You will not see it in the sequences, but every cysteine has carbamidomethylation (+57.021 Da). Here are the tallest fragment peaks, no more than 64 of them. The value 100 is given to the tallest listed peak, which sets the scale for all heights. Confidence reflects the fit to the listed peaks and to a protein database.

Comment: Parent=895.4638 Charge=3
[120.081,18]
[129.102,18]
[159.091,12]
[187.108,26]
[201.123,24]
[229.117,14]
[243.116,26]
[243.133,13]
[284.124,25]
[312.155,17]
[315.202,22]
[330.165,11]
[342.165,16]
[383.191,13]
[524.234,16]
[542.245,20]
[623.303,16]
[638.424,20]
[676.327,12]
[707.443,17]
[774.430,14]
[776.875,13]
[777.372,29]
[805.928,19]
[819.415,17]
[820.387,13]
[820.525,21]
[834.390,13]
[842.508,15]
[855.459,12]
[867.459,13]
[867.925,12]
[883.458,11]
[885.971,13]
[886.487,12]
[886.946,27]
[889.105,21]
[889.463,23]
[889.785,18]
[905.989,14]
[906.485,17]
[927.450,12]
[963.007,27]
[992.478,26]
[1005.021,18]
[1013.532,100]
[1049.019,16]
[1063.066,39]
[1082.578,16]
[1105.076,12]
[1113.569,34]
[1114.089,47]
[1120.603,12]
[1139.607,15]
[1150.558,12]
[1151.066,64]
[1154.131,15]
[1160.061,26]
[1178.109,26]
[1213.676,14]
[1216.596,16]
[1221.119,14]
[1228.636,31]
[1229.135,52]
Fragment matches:
mz,ion
805.93,y16^2
855.46,y17^2 +V
905.99,y18^2 +T
963.01,y19^2 +N
1013.53,y20^2 +T
1063.07,y21^2 +V
1178.11,y23^2 +ET
1228.64,y24^2 +T
229.12,b2 +EV
330.17,b3 +T
1005.02,y20-NH3^2
1105.08,y22-NH3^2
312.16,b3-H2O
542.25,b5-H2O
201.12,a2
889.46,precursor-H2O^3
889.79,precursor-NH3^3
906.49,y18^2 isotope
1229.14,y24^2 isotope
What it could be: {"EVTETVTNTVTNAITHAAESLGKLGQ": 0.90}
Mods: none | Elemental formula: C113H190N32O43 | Calculated mass: 2683.3665 Da | Precursor error: +1.2 ppm

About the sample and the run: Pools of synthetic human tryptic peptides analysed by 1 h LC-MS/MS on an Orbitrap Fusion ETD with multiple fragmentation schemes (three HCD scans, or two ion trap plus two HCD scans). The spectra were recorded with HCD fragmentation. Material: synthetic peptides.